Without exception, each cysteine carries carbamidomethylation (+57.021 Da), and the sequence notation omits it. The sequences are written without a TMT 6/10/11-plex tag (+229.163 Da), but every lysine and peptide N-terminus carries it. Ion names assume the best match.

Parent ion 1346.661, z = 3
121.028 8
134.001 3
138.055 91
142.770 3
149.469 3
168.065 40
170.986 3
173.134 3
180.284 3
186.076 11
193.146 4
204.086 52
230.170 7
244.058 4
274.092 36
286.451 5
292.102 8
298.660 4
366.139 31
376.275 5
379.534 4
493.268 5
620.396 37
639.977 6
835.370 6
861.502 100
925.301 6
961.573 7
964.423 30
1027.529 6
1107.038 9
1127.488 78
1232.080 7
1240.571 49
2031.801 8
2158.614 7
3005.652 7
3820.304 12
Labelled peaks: y1 +K (376.28), y3 +PF (620.40), y6 +PGS (861.50), b7 (964.42), b8 +Y (1127.49), b9 +I (1240.57), whole tag (230.17)
Leading candidate: DGSCSVEYIPYEAGTYSLNVTYGGHQVPGSPFK
Confidence: possible, 60%
Also possible: other [possible, 40%]
Precursor neutral mass: 4036.961 Da

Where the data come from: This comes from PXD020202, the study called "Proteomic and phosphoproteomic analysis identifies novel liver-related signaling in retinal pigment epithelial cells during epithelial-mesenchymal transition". Species: Homo sapiens. Sample details: strain: hiPSC-derived retinal pigment epithelium (from IMR-90 fibroblast iPSCs); material: cells. Protease: trypsin. The spectra were recorded on Q Exactive. Multiply charged fragments may be listed at their singly charged m/z, since the data were charge-deconvoluted.